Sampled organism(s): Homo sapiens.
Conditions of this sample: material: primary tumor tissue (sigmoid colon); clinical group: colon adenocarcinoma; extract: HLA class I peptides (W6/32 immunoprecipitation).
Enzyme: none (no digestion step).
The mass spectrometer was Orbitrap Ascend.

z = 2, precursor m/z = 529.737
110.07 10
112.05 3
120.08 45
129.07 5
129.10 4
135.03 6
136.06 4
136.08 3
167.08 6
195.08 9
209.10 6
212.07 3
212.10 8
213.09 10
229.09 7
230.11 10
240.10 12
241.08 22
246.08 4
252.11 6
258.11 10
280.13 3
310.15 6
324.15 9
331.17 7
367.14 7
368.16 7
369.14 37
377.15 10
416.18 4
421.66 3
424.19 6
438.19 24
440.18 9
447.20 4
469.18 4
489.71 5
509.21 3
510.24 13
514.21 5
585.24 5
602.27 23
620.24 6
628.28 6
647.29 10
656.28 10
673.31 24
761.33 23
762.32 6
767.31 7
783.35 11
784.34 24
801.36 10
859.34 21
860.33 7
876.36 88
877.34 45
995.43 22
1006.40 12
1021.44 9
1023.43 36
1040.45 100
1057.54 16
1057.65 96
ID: QEQAAHNNF - almost certain, 99%
Modifications: none; Bonds covered: 5 of 8; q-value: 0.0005; Observed mass: 1057.459 Da
Fragment matches:
110.07 imm. H
120.08 imm. F
209.10 int AH
229.09 int NN
230.11 a2
240.10 b2-H2O
241.08 b2-NH3
252.11 int HN
258.11 b2
280.13 y2
324.15 b6-H2O++
368.16 b3-H2O
369.14 b3-NH3
377.15 y3-NH3
438.19 b8-H2O++
440.18 b4-NH3
447.20 b8++
510.24 b5-H2O
514.21 y4-NH3
585.24 y5-NH3
602.27 y5
647.29 b6-H2O
656.28 y6-NH3
673.31 y6
761.33 b7-H2O
762.32 b7-NH3
784.34 y7-NH3
801.36 y7
876.36 b8-NH3